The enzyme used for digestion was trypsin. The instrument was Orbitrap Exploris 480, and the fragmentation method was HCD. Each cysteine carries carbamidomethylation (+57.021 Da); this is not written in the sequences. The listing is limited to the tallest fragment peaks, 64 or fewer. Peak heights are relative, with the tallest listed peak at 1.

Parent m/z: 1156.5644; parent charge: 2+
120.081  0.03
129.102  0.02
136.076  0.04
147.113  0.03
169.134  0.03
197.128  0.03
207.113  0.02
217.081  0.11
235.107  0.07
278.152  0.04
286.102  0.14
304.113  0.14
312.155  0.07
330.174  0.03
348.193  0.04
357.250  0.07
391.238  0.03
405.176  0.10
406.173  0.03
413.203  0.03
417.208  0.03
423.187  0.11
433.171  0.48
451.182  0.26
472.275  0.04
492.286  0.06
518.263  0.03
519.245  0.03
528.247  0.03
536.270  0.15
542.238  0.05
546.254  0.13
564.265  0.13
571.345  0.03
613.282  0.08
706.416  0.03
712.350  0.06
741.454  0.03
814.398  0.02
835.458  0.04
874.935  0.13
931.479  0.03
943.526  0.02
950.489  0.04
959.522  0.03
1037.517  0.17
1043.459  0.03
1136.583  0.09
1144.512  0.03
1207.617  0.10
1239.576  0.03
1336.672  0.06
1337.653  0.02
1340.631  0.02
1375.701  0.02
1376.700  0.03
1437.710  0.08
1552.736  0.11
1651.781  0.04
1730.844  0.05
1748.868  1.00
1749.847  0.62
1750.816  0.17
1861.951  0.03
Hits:
  SESFIPVDTEAVSDETITLMK	99%
Formula: C100H162N22O38S; Calculated mass: 2311.1141 Da; Bonds covered: 17 of 20; Measured neutral mass: 2311.114 Da
Interpreted peaks: 120.081 [imm(F)]; 129.102 [y1-H2O]; 147.113 [y1]; 169.134 [PV-CO internal]; 197.128 [PV internal]; 207.113 [SF-CO internal]; 217.081 [b2]; 235.107 [SF internal]; 278.152 [y2]; 286.102 [b3-H2O]; 304.113 [b3]; 312.155 [PVD internal]; 348.193 [SFI internal]; 391.238 [y3]; 413.203 [PVDT internal]; 423.187 [a4]; 433.171 [b4-H2O]; 451.182 [b4]; 492.286 [y4]; 536.270 [a5]; 546.254 [b5-H2O]; 564.265 [b5]; 613.282 [PVDTEA internal]; 706.416 [y6]; 835.458 [y7]; 874.935 [y16 2+]; 931.479 [y17 2+]; 950.489 [y8]; 1037.517 [y9]; 1136.583 [y10]; 1207.617 [y11]; 1336.672 [y12]; 1437.710 [y13]; 1552.736 [y14]; 1730.844 [y16-H2O]; 1748.868 [y16]; 1861.951 [y17]
Another precursor seems to contribute: VLDKNEDNFGYNAQTSEYGDM[Oxidation]IAMGIVDPLK/3 at m/z 1155.20, with 357.250 [y3]; 472.275 [y4]; 571.345 [y5]; 741.454 [y7]; 814.398 [b7]; 943.526 [y9]; 1375.701 [y13]